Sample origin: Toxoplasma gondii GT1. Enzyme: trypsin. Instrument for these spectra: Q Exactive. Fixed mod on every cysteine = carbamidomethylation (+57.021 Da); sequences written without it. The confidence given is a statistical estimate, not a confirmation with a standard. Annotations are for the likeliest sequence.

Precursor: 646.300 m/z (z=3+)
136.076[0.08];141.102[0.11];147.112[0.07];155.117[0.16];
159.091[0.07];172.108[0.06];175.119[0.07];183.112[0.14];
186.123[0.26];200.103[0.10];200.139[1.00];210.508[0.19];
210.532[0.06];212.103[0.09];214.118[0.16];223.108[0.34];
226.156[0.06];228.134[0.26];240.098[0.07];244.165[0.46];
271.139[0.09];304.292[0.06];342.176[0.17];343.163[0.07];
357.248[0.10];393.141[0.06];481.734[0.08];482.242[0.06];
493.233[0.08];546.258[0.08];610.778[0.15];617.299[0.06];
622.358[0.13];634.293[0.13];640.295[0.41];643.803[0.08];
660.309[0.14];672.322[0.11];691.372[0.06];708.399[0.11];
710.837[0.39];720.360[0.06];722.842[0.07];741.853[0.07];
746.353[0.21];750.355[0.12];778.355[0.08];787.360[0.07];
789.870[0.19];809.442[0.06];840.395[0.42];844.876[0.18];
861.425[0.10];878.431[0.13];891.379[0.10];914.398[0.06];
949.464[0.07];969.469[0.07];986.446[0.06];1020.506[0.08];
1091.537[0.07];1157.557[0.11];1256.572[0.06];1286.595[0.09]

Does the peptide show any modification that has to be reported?
None to report.

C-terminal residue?
The residue is arginine (R).

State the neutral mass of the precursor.
Subtract 1.00728 from the m/z and multiply the result by 3: 1935.878 Da.

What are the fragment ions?
y1 175.119, y9 2+ 481.734, y10 2+ 546.258, y11 2+ 610.778, y12 2+ 660.309, y13 2+ 710.837, y14 2+ 746.353, y15 2+ 789.870, y16 2+ 840.395, b2-H2O 240.098, prec-H2O 3+ 640.295

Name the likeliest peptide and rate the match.
QETSATVEEERETGGASR
Match confidence: near certain, 99%

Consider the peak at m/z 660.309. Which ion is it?
For m/z 660.309, the assignment is y12 2+: the last 12 residues (VEEERETGGASR), charge 2+.

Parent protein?
Programmed cell death protein 2, c-terminal domain-containing protein (TGGT1_294420, S7UHE6), residues 488 to 505.

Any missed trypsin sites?
The missed-cleavage count is 1, with no cut after R11.